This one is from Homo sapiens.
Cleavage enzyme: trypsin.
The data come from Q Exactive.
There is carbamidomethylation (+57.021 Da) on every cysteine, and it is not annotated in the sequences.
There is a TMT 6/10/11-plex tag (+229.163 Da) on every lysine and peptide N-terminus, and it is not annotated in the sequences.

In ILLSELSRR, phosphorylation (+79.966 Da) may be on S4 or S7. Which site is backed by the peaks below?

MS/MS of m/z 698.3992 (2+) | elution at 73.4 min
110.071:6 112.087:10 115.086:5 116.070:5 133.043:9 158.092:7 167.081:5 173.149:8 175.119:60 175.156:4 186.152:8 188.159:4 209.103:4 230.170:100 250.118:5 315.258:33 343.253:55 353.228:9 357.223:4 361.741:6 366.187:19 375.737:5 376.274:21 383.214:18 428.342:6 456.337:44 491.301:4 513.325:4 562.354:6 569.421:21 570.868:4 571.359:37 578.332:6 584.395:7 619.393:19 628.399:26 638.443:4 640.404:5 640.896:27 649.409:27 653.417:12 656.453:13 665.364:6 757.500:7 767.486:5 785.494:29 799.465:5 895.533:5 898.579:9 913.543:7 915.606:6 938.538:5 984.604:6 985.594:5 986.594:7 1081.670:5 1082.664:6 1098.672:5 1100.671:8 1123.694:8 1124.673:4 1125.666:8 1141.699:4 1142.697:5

It is on S7, making the peptide ILLSELS(+79.97)RR. Supporting ion data: b4 at 656.453, b5 at 785.494 and b6 at 898.579. Fit: S7, not S4.

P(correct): 0.99
Peak annotations: 175.12 -> y1, 343.25 -> b1, 456.34 -> b2, 569.42 -> b3, 656.45 -> b4, 785.49 -> b5, 898.58 -> b6, 158.09 -> y1-NH3, 513.33 -> y4-H3PO4, 638.44 -> b4-H2O, 767.49 -> b5-H2O, 1123.69 -> b8-H3PO4, 562.35 -> b8-H3PO4(2+), 315.26 -> a1, 428.34 -> a2, 757.50 -> a5, 649.41 -> parent-H3PO4(2+), 112.09 -> immonium R-NH3, 230.17 -> whole tag